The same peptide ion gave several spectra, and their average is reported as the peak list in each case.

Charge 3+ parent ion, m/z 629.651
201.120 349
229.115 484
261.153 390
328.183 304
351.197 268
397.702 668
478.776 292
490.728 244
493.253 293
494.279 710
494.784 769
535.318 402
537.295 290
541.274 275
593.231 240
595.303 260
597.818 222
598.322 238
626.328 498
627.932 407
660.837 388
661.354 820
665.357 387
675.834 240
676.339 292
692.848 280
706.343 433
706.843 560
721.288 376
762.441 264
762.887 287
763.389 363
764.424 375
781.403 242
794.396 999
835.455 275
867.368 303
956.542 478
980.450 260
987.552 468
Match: LAMQEFM[Oxidation]ILPTGASSFK (50%); else LAM[Oxidation]QEFMILPTGASSFK (10%)
These differ only in where the modification sits.
What each peak is, taking the likeliest candidate: y8 at 794.40, y8^2 at 397.70, b7 at 867.37, b8 at 980.45

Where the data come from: Derived from Zea mays. These are CID spectra.